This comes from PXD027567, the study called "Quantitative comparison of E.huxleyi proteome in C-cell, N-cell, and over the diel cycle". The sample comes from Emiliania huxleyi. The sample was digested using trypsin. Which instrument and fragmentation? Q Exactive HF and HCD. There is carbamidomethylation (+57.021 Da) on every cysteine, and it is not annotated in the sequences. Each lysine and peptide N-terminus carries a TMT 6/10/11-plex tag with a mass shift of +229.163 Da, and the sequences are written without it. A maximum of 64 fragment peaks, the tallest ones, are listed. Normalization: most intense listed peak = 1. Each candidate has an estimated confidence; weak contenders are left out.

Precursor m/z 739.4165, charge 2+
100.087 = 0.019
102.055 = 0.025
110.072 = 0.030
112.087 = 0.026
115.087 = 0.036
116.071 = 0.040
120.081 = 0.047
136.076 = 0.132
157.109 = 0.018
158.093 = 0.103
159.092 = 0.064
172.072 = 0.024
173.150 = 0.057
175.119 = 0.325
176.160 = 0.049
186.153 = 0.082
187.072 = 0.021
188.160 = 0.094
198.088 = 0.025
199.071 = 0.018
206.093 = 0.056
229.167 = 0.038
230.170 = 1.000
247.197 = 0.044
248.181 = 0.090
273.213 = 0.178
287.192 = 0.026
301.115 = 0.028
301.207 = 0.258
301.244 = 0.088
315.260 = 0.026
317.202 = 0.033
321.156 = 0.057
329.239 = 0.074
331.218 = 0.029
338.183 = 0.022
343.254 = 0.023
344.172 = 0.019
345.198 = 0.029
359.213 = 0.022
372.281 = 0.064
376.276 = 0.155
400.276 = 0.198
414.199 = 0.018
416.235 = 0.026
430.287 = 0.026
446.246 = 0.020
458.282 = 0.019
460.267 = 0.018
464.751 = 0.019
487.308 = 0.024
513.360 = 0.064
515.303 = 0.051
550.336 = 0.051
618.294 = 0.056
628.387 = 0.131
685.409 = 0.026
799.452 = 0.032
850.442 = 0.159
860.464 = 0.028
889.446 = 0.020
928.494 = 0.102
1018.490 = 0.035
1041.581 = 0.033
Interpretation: AVIDGNEIVYR
Confidence: almost certain
Modifications: only the fixed ones | Molecular formula: C63[13C]4H109N16[15N]O20 | Calculated monoisotopic mass: 1476.8139 Da | Precursor error: +3.1 ppm | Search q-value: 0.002 | Neutral mass: 1476.818 Da | Specificity: one end was not made by the enzyme | Stretches of unproven order: none
Peak assignments: 102.055 immonium E, 112.087 immonium R-NH3, 136.076 immonium Y, 157.109 y1-H2O, 158.093 y1-NH3, 172.072 GN internal, 175.119 y1, 230.170 tag ion, 273.213 a1, 301.115 GNE internal, 301.207 b1, 321.156 y2-NH3, 338.183 y2, 372.281 a2, 400.276 b2, 414.199 GNEI internal, 513.360 b3, 550.336 y4, 628.387 b4, 685.409 b5, 799.452 b6, 850.442 y7, 928.494 b7, 1041.581 b8